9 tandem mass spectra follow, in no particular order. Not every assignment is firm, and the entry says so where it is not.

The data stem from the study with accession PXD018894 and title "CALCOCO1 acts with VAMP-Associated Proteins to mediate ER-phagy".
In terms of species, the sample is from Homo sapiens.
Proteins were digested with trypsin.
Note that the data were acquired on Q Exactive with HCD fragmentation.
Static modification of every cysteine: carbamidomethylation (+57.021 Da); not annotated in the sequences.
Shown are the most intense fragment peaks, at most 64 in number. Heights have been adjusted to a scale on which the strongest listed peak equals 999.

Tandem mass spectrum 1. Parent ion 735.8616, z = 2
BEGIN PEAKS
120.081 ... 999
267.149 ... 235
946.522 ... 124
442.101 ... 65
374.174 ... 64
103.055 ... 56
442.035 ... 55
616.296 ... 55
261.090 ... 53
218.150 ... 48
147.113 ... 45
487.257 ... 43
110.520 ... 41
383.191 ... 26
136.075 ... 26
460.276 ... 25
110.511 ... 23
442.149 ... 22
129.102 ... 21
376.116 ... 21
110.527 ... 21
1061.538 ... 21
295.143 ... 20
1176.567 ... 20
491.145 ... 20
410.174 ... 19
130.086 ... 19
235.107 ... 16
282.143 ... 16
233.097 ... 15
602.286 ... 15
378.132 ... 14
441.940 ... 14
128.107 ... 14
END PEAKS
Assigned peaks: 120.081 [F immonium], 267.149 [a2], 946.522 [y8], 374.174 [internal PM[Dioxidation]L], 616.296 [internal PM[Dioxidation]LLE], 261.090 [internal PM[Dioxidation]], 218.150 [y2], 147.113 [y1], 487.257 [internal PM[Dioxidation]LL], 460.276 [y4], 129.102 [y1-H2O], 376.116 [internal DPM[Dioxidation]], 1061.538 [y9], 295.143 [b2], 1176.567 [y10], 491.145 [internal DDPM[Dioxidation]], 410.174 [b3], 130.086 [y1-NH3], 233.097 [internal PM[Dioxidation]-CO], 378.132 [internal FDD]
Candidate sequences:
1. FFDDPM[Dioxidation]LLELAK - 85%
Molecular formula: C68H103N13O21S | Calculated mass: 1469.7112 Da | Precursor error: -1.7 ppm | Intensity explained: 82% | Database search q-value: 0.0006 | Measured neutral mass: 1469.709 Da

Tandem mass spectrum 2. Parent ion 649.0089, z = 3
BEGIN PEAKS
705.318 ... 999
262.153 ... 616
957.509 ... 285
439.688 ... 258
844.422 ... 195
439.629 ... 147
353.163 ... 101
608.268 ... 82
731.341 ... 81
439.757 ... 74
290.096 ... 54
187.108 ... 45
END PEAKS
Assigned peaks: 705.318 [y7], 262.153 [y2], 957.509 [b10], 844.422 [b9], 353.163 [y7²⁺], 608.268 [y6], 731.341 [b8]
Candidate sequences:
1. VAGPN[Deamidated]GYAILLAVPGSSDSR - 80%
Measured neutral mass: 1944.005 Da

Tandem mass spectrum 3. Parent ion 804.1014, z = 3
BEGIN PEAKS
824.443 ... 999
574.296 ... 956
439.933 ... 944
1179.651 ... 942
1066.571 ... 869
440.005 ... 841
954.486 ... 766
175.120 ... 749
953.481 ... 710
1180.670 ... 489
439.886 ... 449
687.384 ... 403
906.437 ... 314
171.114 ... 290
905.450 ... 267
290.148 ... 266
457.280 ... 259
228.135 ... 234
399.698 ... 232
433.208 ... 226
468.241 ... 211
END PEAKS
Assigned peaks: 824.443 [y7], 574.296 [y5], 1179.651 [y10], 1066.571 [y9], 954.486 [y8+i], 175.120 [y1], 953.481 [y8], 687.384 [y6], 171.114 [b1], 905.450 [b8], 290.148 [y2], 228.135 [internal VQ], 433.208 [b3], 468.241 [y8-H2O²⁺]
Candidate sequences:
1. [Acetyl]-KFDVNTSAVQVLIEHIGNLDR - 90%
Molecular formula: C106H172N30O34 | Calculated mass: 2409.2652 Da | Precursor error: +7.1 ppm | Intensity explained: 69% | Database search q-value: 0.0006 | Measured neutral mass: 2409.282 Da

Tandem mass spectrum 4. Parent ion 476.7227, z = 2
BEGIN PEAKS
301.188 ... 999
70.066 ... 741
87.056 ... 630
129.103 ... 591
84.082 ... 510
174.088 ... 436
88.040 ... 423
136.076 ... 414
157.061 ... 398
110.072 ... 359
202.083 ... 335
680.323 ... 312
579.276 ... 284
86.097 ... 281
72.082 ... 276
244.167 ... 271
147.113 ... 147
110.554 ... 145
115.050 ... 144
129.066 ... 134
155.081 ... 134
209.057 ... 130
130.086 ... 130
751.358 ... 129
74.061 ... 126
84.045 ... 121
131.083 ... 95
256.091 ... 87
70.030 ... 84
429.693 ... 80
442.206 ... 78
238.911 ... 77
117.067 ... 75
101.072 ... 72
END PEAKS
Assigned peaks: 301.188 [y3], 70.066 [P immonium], 87.056 [a1], 129.103 [y1-H2O], 84.082 [K-NH3 immonium], 174.088 [a2], 136.076 [Y immonium], 202.083 [b2], 680.323 [y6], 579.276 [y5], 244.167 [y2], 147.113 [y1], 155.081 [internal GP], 130.086 [y1-NH3], 751.358 [y7], 74.061 [T immonium], 256.091 [b3-NH3]
Candidate sequences:
1. NSATYN[Deamidated]GPK - 98%
Molecular formula: C40H61N11O16 | Calculated mass: 951.4298 Da | Precursor error: +1.1 ppm | Intensity explained: 68% | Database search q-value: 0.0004 | Measured neutral mass: 951.431 Da

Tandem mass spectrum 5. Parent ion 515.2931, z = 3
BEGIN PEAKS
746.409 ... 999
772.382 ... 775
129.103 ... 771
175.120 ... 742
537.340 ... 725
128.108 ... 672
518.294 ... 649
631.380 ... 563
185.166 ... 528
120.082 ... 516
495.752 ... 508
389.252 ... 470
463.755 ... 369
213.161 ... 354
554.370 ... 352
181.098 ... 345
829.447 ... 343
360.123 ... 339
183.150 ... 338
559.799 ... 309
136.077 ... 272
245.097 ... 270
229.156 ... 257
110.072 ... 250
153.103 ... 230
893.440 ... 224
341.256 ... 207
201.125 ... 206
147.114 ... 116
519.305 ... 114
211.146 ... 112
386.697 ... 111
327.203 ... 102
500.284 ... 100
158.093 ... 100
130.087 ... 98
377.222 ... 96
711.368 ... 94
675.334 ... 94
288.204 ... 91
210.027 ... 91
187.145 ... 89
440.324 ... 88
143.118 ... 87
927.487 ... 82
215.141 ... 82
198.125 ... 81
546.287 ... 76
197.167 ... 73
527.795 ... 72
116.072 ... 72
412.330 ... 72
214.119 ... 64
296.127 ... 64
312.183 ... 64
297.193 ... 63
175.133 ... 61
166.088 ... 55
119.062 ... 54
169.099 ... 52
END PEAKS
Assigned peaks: 746.409 [y6], 175.120 [y1], 537.340 [b5-NH3], 518.294 [y4], 631.380 [y5], 495.752 [y8²⁺], 389.252 [y3], 463.755 [y8-CH4SO²⁺], 554.370 [b5], 829.447 [y7-CH4SO], 360.123 [internal PM[Oxidation]D], 893.440 [y7], 341.256 [b3], 211.146 [b2-NH3], 327.203 [internal IVN], 500.284 [y4-H2O], 158.093 [y1-NH3], 288.204 [y2], 440.324 [b4], 412.330 [a4]
Candidate sequences:
1. KVIVNPM[Oxidation]DLETIR - 99%
Molecular formula: C67H118N18O21S | Calculated mass: 1542.8440 Da | Precursor error: +8.7 ppm | Intensity explained: 47% | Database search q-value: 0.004 | Measured neutral mass: 1542.857 Da | Termini: one end was not made by the enzyme

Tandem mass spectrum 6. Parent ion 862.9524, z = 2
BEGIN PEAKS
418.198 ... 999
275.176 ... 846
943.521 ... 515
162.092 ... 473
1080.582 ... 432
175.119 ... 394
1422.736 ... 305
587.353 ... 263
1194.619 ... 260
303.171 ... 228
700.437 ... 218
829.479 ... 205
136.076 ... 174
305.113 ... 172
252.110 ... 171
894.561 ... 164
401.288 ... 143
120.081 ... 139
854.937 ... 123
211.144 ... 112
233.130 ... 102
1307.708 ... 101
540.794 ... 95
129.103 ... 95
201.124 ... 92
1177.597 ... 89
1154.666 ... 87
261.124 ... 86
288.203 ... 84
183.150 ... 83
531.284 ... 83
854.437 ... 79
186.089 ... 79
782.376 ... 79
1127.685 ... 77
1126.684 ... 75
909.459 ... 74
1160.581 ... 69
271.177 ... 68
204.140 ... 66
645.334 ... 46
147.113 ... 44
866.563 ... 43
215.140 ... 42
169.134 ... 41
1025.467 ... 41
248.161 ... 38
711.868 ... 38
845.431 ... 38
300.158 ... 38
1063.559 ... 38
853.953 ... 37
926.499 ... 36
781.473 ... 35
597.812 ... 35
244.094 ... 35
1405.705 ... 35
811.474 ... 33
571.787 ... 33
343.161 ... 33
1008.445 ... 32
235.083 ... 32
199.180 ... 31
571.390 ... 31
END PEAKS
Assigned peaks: 418.198 [b3], 275.176 [a2], 943.521 [y8], 1080.582 [y9], 175.119 [y1], 1422.736 [y12], 587.353 [y5], 1194.619 [y10], 303.171 [b2], 700.437 [y6], 829.479 [y7], 136.076 [Y immonium], 252.110 [internal NH], 401.288 [y3], 854.937 [precursor-NH3²⁺+i], 1307.708 [y11], 540.794 [y9²⁺], 1177.597 [y10-NH3], 288.203 [y2], 531.284 [b4], 854.437 [precursor-NH3²⁺], 271.177 [y2-NH3], 1025.467 [b8], 711.868 [y12²⁺], 300.158 [internal EIG], 1063.559 [y9-NH3], 853.953 [precursor-H2O²⁺], 926.499 [y8-NH3], 597.812 [y10²⁺], 244.094 [internal NE], 1405.705 [y12-NH3], 811.474 [y7-H2O], 343.161 [internal DLN], 1008.445 [b8-NH3]
Candidate sequences:
1. [Delta:H(2)C(2)]-LYDLNHNEIGELIR - 85%
Calculated mass: 1723.8893 Da | Precursor error: +0.5 ppm | Intensity explained: 71% | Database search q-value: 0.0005 | Measured neutral mass: 1723.890 Da

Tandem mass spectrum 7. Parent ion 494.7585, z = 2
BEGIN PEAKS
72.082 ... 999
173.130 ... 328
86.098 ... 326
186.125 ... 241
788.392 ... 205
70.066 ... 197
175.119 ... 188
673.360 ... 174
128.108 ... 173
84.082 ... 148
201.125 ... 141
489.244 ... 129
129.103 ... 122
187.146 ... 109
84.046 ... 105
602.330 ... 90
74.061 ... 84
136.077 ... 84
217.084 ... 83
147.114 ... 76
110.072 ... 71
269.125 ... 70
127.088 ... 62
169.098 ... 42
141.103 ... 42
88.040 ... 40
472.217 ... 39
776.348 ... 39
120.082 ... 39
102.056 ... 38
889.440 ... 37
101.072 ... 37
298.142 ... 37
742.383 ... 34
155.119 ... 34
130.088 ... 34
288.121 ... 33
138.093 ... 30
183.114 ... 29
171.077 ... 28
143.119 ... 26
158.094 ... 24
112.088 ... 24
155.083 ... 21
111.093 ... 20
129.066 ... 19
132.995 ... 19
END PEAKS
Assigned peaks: 72.082 [V immonium], 173.130 [a2], 86.098 [L/I immonium], 788.392 [y7], 175.119 [y1], 673.360 [y6], 201.125 [b2], 489.244 [y4], 602.330 [y5], 74.061 [T immonium], 217.084 [internal TD], 88.040 [D immonium], 472.217 [y4-NH3], 889.440 [y8], 298.142 [b3-H2O], 288.121 [internal TDA], 183.114 [b2-H2O], 158.094 [y1-NH3], 112.088 [R-NH3 immonium]
Candidate sequences:
1. VTDALNAT[Formyl]R - 85%
Molecular formula: C40H69N13O16 | Calculated mass: 987.4985 Da | Precursor error: +4.0 ppm | Intensity explained: 61% | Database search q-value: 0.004 | Measured neutral mass: 987.502 Da

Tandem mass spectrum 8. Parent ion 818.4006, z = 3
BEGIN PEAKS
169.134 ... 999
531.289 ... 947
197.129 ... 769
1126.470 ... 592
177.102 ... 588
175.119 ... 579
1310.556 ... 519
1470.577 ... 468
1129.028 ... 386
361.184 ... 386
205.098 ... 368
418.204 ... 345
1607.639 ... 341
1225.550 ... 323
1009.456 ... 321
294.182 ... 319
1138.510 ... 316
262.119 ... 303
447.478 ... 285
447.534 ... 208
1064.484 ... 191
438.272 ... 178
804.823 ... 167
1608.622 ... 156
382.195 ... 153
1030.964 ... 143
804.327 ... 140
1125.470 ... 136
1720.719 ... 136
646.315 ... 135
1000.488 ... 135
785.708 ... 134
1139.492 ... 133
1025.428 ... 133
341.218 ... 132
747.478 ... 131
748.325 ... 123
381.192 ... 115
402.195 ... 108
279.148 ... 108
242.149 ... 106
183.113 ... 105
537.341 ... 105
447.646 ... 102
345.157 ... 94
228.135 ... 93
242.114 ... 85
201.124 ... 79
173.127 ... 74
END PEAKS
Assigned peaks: 169.134 [a2], 531.289 [y5], 197.129 [b2], 175.119 [y1], 1310.556 [y12], 1470.577 [y13], 1129.028 [y20²⁺], 361.184 [y3], 418.204 [y4], 1607.639 [y14], 1009.456 [y9], 294.182 [b3], 1138.510 [y10], 438.272 [internal PVLQ], 804.823 [y14²⁺+i], 1030.964 [y18²⁺], 804.327 [y14²⁺], 1720.719 [y15], 646.315 [y6], 341.218 [internal VLQ], 242.149 [internal LQ], 537.341 [internal PVLQV], 228.135 [internal QV]
Candidate sequences:
1. VPPVLQVLHCGDESM[Dioxidation]LDIGGER - 90%
Molecular formula: C103H169N29O36S2 | Calculated mass: 2452.1726 Da | Precursor error: +3.0 ppm | Intensity explained: 62% | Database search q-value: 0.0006 | Measured neutral mass: 2452.180 Da

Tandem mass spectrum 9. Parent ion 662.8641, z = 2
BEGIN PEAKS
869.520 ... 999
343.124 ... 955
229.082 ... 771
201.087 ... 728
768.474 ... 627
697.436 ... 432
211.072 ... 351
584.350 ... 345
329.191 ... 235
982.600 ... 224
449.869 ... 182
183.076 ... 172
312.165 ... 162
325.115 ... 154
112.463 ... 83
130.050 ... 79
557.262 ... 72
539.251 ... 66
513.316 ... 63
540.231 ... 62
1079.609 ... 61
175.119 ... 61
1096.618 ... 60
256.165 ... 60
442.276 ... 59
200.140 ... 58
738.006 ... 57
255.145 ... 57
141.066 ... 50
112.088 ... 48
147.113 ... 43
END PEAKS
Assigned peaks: 869.520 [y9], 343.124 [b3], 229.082 [b2], 201.087 [a2], 768.474 [y8], 697.436 [y7], 211.072 [b2-H2O], 584.350 [y6], 329.191 [y3], 982.600 [y10], 312.165 [y3-NH3], 325.115 [b3-H2O], 130.050 [a1], 557.262 [b5], 539.251 [b5-H2O], 513.316 [y5], 540.231 [b5-NH3], 1079.609 [y11-NH3], 175.119 [y1], 256.165 [internal ALA], 442.276 [y4], 255.145 [y2-NH3], 112.088 [R-NH3 immonium]
Candidate sequences:
1. [Acetyl]-DANLTALAAIGPR - 80%
Measured neutral mass: 1323.714 Da